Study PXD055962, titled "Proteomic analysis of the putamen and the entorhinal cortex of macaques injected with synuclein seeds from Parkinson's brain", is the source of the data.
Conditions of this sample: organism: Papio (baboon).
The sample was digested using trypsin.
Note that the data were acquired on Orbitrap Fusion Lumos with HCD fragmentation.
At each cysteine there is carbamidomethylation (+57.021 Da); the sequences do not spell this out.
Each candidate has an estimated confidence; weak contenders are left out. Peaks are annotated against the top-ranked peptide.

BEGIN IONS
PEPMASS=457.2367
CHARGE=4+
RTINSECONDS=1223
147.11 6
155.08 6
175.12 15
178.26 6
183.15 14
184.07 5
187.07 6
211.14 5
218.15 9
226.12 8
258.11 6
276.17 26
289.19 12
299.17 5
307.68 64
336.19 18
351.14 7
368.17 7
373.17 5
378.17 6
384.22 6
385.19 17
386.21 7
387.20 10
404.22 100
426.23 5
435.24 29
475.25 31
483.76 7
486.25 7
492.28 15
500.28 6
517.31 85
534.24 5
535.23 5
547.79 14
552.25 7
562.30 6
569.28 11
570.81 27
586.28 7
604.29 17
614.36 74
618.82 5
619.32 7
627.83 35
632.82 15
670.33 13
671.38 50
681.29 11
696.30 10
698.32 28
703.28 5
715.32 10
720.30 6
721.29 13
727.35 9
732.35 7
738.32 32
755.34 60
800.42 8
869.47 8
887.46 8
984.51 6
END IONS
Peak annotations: 147.11: y1 | 218.15: y2 | 289.19: y3 | 475.25: y5 | 604.29: y6 | 732.35: y7 | 373.17: b3 | 486.25: b4 | 869.47: b8 | 435.24: b8^2 | 483.76: b9^2 | 547.79: b10^2 | 586.28: y6-18 | 715.32: y7-17 | 426.23: b8-18^2 | 258.11: int GEA | 384.22: int KPSA
Putative peptide: KEDLKPSAPQQEGEAAK
Posterior probability: 99%
Elemental formula: C77H128N22O29
Calculated mass: 1824.9218 Da
Precursor mass error: -2.2 ppm
Observed mass: 1824.918 Da